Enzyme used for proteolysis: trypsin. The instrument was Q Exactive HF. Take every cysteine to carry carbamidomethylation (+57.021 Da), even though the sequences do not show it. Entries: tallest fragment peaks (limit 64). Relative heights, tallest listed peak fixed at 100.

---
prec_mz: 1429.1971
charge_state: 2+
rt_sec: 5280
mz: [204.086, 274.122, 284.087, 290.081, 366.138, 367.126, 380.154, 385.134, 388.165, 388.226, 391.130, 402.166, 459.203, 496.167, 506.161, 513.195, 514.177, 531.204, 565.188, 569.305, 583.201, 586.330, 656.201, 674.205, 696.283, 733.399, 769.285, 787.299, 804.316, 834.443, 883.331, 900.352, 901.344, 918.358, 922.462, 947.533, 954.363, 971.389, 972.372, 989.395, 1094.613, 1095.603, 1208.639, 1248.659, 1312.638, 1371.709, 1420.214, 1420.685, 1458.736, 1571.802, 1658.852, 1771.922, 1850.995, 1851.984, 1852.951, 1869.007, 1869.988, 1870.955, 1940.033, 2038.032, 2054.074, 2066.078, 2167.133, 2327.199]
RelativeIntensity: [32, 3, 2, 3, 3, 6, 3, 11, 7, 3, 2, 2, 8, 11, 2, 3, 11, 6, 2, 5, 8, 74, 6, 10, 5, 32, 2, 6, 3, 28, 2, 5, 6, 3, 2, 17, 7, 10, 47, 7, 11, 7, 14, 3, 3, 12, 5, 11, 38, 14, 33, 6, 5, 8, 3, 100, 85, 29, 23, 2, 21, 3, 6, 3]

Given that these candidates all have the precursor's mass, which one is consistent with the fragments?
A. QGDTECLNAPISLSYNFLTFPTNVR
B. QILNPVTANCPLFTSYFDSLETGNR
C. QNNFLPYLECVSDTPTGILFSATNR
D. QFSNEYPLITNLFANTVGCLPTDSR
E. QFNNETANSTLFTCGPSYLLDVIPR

QGDTECLNAPISLSYNFLTFPTNVR, listed as A. Number of matched b and y ions: 22 for A, 0 for B, 0 for C, 1 for D and 1 for E.

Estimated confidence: high, 99%
Peak identities: y16 = 1869.01; y5 = 586.33; b9-NH3 = 972.37; y12 = 1458.74; y14 = 1658.85; y6 = 733.40; y7 = 834.44; y17 = 1940.03; y18 = 2054.07; y8 = 947.53; y10 = 1208.64; y13 = 1571.80; y11 = 1371.71; prec-NH3++ = 1420.69; b5-NH3 = 514.18; y9 = 1094.61; b4-NH3 = 385.13; b9-H2O = 971.39; b6-NH3 = 674.21; internal CLNA = 459.20; y16-NH3 = 1851.98; b9 = 989.40; internal CLN = 388.17; b5 = 531.20; b8-NH3 = 901.34; y19 = 2167.13; b7-NH3 = 787.30; y15 = 1771.92; prec-H2O++ = 1420.21; b8-H2O = 900.35; y16-H2O = 1851.00; y5-NH3 = 569.31; y3 = 388.23; y20 = 2327.20; b8 = 918.36; b7 = 804.32; internal EC = 290.08; internal CL = 274.12; b5-H2O = 513.20; b3-NH3 = 284.09; b4 = 402.17; internal TEC = 391.13